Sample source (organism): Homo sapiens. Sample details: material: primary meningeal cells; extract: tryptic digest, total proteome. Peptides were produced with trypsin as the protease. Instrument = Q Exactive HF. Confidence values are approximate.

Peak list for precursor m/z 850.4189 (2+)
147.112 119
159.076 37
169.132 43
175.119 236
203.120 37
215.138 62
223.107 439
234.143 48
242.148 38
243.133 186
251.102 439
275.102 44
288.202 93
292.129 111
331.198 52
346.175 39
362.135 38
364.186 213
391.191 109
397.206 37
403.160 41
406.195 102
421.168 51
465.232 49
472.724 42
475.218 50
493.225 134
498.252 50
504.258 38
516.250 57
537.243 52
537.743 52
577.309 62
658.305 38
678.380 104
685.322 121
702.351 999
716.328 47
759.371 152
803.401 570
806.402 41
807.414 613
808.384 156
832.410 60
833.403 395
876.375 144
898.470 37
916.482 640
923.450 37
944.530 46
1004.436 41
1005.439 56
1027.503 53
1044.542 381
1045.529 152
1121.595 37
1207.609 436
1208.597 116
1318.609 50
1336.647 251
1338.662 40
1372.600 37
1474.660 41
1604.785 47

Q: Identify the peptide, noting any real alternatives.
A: {"SYIEYQLTPTNTNR": 0.99}

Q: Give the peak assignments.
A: y1 at 175.12, y6 at 702.35, y7 at 803.40, y8 at 916.48, y9 at 1044.54, y10 at 1207.61, y11 at 1336.65, b2 at 251.10, b3 at 364.19, b4 at 493.23, y6-NH3 at 685.32, y8-H2O at 898.47, b3-H2O at 346.18, b4-H2O at 475.22, a2 at 223.11, a4 at 465.23, internal LT at 215.14, internal QL at 242.15, internal IE at 243.13, internal YQ at 292.13, internal EYQ-H2O at 403.16, internal YIE at 406.20, internal EYQ at 421.17

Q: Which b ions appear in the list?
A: b2, b3 and b4.

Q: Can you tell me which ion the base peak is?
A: m/z 702.351, ion y6, the last 6 residues (PTNTNR), charge 1+.